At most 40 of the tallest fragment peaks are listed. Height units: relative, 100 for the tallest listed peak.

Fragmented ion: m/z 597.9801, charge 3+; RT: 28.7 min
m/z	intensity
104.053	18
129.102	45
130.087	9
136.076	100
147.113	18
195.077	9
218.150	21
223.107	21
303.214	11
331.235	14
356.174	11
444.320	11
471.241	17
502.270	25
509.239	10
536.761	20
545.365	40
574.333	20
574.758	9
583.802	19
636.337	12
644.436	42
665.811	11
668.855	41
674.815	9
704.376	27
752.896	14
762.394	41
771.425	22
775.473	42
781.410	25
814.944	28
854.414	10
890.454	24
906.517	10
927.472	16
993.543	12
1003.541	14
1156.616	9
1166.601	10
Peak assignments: 136.076 -> Y immonium; 129.102 -> y1-H2O; 644.436 -> y6; 775.473 -> y7; 545.365 -> y5; 814.944 -> y14++; 771.425 -> y13++; 218.150 -> y2; 223.107 -> a2; 104.053 -> M immonium; 147.113 -> y1; 331.235 -> y3; 993.543 -> y9; 636.337 -> b5; 444.320 -> y4; 665.811 -> b11-H2O++; 906.517 -> y8; 509.239 -> b8++; 1156.616 -> y10; 130.087 -> y1-NH3; 674.815 -> b11++; 574.758 -> b9++
First choice: YSKEKYSMMVTLLAK, 90%
Modifications: none
Precursor error: -7.0 ppm
Matched intensity: 59%
Cleavages seen: 12 of 14
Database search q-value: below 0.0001
Species: Akkermansia muciniphila
Observed mass: 1790.918 Da
Likely co-fragmented peptide: ETGPAGLYLQGMGVDRK [z=3] - 303.214 -> y2; 574.333 -> y5; 762.394 -> y7; 890.454 -> y8; 1003.541 -> y9; 1166.601 -> y10

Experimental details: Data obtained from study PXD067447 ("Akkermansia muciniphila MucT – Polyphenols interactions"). Species sampled: Akkermansia muciniphila ATCC BAA-835. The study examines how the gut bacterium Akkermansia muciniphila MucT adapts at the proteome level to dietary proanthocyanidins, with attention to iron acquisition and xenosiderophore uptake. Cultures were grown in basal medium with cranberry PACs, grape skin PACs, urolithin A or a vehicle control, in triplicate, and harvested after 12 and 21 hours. Recorded for this sample: strain: MucT (ATCC BAA-835); material: cells; medium: basal medium; treatment: vehicle control; time: 21 h. Enzymatic digestion was performed using trypsin. Spectra were acquired by HCD fragmentation; the instrument was Orbitrap Exploris 480.